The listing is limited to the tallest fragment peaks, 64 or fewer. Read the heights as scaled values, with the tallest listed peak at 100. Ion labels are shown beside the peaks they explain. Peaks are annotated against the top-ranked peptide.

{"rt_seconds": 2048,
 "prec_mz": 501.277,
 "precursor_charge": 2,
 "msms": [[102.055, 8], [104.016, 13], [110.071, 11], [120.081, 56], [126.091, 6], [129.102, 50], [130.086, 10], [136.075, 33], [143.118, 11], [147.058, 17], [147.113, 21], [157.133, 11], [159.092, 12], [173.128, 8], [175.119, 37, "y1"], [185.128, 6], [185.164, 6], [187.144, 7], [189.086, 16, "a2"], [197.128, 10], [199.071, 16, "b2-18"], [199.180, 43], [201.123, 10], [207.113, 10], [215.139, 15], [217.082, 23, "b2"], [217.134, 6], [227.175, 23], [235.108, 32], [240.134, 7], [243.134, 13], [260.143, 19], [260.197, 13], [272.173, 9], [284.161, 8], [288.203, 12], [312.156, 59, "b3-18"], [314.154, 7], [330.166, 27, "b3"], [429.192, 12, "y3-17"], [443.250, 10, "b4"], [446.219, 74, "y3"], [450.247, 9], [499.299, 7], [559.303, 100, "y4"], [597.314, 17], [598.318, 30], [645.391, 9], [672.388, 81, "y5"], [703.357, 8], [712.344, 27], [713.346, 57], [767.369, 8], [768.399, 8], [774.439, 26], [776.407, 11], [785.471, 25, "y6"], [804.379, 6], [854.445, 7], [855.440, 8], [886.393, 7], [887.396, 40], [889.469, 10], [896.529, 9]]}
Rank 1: DTIIIPC[+71.0371]R, probability 50% or DTLILPC[+71.0371]R, probability 25%
Leucine and isoleucine cannot be told apart here.

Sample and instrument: Sample origin: Homo sapiens. Conditions of this sample: strain: HEK-293T; material: cells; genotype: Flag empty vector; treatment: anti-Flag immunoprecipitation; time: 48 h after transfection; extract: Flag M2-agarose pull-down, SDS-PAGE. The peptides come from proteins digested with trypsin. Precursors were fragmented using HCD; instrument: Orbitrap Fusion Lumos.